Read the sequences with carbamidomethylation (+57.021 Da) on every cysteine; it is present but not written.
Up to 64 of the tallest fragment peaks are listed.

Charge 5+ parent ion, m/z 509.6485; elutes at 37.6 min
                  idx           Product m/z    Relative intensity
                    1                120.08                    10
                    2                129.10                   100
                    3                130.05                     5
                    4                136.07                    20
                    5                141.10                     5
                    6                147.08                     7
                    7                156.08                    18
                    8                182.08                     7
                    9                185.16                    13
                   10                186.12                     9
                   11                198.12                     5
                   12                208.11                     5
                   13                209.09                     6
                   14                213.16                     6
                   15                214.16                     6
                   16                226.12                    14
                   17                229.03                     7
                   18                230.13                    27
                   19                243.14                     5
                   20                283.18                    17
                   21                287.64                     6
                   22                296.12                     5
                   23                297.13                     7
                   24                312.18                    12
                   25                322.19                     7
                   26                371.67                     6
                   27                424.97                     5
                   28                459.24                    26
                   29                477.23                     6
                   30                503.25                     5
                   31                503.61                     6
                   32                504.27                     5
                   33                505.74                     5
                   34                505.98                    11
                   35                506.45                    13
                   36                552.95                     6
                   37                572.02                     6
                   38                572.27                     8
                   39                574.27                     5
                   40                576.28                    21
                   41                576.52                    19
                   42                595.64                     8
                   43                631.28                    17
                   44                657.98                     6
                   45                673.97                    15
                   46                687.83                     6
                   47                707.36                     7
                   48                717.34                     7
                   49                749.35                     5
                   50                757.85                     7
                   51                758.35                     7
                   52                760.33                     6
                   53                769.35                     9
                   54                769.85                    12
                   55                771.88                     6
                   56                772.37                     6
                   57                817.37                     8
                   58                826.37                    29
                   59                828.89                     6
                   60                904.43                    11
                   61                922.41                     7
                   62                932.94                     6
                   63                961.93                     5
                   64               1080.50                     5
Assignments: {"y1+ +H": 156.08, "y2+ +R": 312.18, "y3+ +F": 459.24, "y3++": 230.13, "y4+ +D": 574.27, "y4++": 287.64, "y6+ +EG": 760.33, "y10++": 631.28, "y11++ +I": 687.83, "y12++ +Y": 769.35, "y13++ +N": 826.37, "y15++ +GV": 904.43, "y16++ +D": 961.93, "y17+++ +P": 673.97, "b2+ +KN": 243.14, "b10++": 504.27, "b16+++": 595.64, "y6-H2O++": 371.67, "y13-H2O++": 817.37, "b2-NH3+": 226.12, "b3-H2O+": 322.19, "GK internal": 186.12, "PGK internal": 283.18, "immonium F": 120.08, "immonium Y": 136.07, "y12++ iso1": 769.85}
Top hit: KNPGKPDGVNYIRTDEEGDFRH
Certainty: confident
Other contenders: nothing close
Elemental formula: C109H166N34O37 | Theoretical neutral mass: 2543.2153 Da | Error: -3.6 ppm | Bond coverage: 13 of 21 | Species: Homo sapiens | Order not shown by the fragments: K1-N2, P3-K5, G8-V9, R13-E16, E17-G18

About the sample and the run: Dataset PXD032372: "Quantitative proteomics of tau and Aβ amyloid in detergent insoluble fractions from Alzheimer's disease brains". Sample: Homo sapiens. Sample details: material: frontal cortex; clinical group: Alzheimer's disease. enzyme=Lys-N. MS2 spectra: HCD, acquired on Orbitrap Eclipse.